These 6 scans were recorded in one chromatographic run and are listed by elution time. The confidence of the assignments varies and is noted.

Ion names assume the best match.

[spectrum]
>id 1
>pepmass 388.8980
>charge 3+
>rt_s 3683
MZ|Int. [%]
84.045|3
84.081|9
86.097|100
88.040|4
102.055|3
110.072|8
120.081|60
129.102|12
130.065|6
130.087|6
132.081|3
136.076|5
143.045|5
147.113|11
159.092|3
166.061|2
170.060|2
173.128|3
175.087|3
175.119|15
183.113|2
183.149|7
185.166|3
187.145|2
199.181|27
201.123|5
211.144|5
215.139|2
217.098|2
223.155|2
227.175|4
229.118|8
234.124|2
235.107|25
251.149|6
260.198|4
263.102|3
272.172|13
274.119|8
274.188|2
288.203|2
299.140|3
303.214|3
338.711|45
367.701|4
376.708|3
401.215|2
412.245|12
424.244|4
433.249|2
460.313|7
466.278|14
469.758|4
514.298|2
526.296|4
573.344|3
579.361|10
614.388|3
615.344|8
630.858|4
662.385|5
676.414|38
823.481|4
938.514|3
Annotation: nothing assigned
Top hit: unassigned

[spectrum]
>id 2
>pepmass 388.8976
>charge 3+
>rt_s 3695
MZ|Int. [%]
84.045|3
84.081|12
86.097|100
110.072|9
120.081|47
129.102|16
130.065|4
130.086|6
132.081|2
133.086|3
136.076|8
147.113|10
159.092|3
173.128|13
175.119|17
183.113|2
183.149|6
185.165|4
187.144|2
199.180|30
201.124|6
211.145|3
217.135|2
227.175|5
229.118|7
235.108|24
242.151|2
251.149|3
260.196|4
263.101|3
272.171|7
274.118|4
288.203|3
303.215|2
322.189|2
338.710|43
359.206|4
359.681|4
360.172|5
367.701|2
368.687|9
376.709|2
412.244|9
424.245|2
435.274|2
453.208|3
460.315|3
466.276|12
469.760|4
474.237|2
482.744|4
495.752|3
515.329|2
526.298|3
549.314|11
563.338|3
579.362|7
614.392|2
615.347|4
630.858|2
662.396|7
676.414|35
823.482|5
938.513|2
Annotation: nothing assigned
Top hit: no peptide assigned

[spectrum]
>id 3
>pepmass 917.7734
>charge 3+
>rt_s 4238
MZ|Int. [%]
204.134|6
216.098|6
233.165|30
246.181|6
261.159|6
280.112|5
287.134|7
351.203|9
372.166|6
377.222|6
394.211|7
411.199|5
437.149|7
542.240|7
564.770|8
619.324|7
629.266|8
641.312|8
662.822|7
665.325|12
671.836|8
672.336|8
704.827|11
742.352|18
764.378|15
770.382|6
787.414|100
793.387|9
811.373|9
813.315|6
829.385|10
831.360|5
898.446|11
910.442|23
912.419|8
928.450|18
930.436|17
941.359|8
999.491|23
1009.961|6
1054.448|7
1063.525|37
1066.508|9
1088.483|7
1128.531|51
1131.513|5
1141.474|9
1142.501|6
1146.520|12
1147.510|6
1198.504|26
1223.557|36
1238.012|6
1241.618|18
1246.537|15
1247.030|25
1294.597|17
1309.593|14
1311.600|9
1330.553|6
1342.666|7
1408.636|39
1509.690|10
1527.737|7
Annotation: 246.18 y2 +VK; 377.22 y3 +M; 619.32 y5 +NQ; 787.41 y7 +PA; 394.21 y7^2; 1063.53 y9 +FE; 1223.56 y10 +C(+57.02); 1294.60 y11 +A; 1408.64 y12 +N; 704.83 y12^2; 1509.69 y13 +T; 372.17 b3 +AYH; 629.27 b5 +EQ; 742.35 b6 +L; 829.39 b7 +S; 928.45 b8 +V; 999.49 b9 +A; 1128.53 b10 +E; 564.77 b10^2; 1241.62 b11 +I; 1342.67 b12 +T; 671.84 b12^2; 1527.74 b14 +NA; 764.38 b14^2; 770.38 y7-NH3; 898.45 y8-H2O; 811.37 b7-H2O; 910.44 b8-H2O; 216.10 internal TN; 287.13 internal TNA; 411.20 internal PANQ; 437.15 internal C(+57.02)FE; 542.24 internal PANQM; 641.31 internal PANQMV; 672.34 b12^2 13C
Top hit: AYHEQLSVAEITNAC(+57.02)FEPANQMVK selected as M+1
P(correct): 90%
Elemental formula: C119H184N32O39S2 | Share of listed intensity explained: 66%
Another precursor seems to contribute: FIDDSWEHNWIYSEHQGQEFGK [z=3] - 204.13 y2; 261.16 b2; 351.20 y3; 665.33 y6; 793.39 y7; 1146.52 y10; 1330.55 b10

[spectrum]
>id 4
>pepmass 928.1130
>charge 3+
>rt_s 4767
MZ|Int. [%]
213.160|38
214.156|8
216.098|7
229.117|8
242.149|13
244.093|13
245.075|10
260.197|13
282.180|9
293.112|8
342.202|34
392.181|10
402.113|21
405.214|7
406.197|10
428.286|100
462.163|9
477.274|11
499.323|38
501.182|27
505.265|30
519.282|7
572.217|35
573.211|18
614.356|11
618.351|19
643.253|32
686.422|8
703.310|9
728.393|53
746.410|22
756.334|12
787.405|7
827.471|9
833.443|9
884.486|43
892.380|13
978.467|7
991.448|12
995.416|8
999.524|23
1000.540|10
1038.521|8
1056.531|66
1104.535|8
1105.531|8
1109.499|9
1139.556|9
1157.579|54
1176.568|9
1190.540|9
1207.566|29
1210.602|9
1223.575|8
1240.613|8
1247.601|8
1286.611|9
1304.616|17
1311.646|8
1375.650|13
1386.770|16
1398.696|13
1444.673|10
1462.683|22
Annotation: 260.20 y2 +LK; 428.29 y4 +PA; 499.32 y5 +A; 614.36 y6 +D; 728.39 y7 +N; 884.49 y9 +GV; 1056.53 y11 +GD; 1157.58 y12 +T; 1304.62 y13 +M(+15.99); 1375.65 y14 +A; 1462.68 y15 +S; 213.16 b2 +IV; 342.20 b3 +E; 505.27 b4 +Y; 618.35 b5 +L; 746.41 b6 +Q; 833.44 b7 +S; 1207.57 b10 +MNE; 1038.52 y11-H2O; 1240.61 y13-CH4SO; 1286.61 y13-H2O; 1311.65 y14-CH4SO; 1444.67 y15-H2O; 1190.54 b10-NH3; 477.27 a4; 214.16 internal LQ-CO; 216.10 internal QS; 229.12 internal VE; 242.15 internal LQ; 244.09 internal NE; 282.18 internal PAL; 293.11 internal EY; 392.18 internal VEY; 405.21 internal YLQ; 406.20 internal EYL; 462.16 internal SMNE
Top hit: IVEYLQSMNEISAM(+15.99)TGDGVNDAPALK
P(correct): 99%
Elemental formula: C118H192N30O43S2 | Share of listed intensity explained: 68%

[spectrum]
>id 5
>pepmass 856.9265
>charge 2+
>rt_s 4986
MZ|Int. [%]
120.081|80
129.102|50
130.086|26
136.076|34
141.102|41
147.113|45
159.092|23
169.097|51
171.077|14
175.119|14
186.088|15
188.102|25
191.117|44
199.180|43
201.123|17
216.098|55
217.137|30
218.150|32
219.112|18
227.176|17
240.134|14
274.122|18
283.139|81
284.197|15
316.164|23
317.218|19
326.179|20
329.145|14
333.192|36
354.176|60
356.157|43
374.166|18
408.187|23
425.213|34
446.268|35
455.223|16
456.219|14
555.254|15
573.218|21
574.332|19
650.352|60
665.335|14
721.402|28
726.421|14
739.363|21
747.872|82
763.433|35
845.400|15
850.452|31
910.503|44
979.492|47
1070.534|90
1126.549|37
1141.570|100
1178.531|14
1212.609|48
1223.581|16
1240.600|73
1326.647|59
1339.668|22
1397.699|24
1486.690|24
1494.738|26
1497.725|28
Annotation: 147.11 y1 +K; 218.15 y2 +A; 317.22 y3 +V; 650.35 y6 +GFE; 763.43 y7 +L; 910.50 y8 +F; 1070.53 y9 +C(+57.02); 1141.57 y10 +A; 1212.61 y11 +A; 1326.65 y12 +N; 1397.70 y13 +A; 1494.74 y14 +P; 747.87 y14^2; 219.11 b2 +AF; 316.16 b3 +P; 129.10 y1-H2O; 130.09 y1-NH3; 201.12 y2-NH3; 739.36 y14-NH3^2; 555.25 b6-NH3; 191.12 a2; 141.10 internal PA-CO; 169.10 internal PA; 186.09 internal AN; 283.14 internal PAN; 354.18 internal PANA; 425.21 internal PANAA; 120.08 Imm-F
Top hit: AFPANAAC(+57.02)FLGFEVAK
P(correct): 99%
Elemental formula: C80H117N19O21S | Share of listed intensity explained: 57%

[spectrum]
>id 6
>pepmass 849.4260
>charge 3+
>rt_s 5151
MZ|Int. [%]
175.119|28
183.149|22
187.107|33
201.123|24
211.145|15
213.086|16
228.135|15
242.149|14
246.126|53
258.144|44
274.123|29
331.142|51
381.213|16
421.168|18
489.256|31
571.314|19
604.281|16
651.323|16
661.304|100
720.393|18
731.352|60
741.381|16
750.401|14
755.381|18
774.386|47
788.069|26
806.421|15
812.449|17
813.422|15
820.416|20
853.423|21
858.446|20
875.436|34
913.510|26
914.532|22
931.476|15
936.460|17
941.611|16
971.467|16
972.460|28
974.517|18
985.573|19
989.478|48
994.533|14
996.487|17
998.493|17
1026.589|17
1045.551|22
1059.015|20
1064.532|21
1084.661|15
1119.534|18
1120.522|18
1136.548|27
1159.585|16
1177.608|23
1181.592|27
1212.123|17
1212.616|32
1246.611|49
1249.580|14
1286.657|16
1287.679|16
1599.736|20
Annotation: 381.21 y3 +FSK; 994.53 y8; 1599.74 y13; 1059.02 y18^2; 274.12 b2 +C(+57.02)L; 331.14 b3 +G; 489.26 y8-NH3^2; 246.13 a2
Top hit: C(+57.02)LGVFGLSIC(+57.02)TSEQSLYHIFSK
P(correct): 60%
Close rivals: other [40%]

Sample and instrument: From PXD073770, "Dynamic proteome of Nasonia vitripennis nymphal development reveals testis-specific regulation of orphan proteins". Source organism: Nasonia vitripennis. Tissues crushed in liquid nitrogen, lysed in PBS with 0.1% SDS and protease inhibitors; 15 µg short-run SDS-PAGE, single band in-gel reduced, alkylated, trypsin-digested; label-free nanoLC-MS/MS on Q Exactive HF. The peptides come from proteins digested with trypsin. Acquired on Q Exactive HF.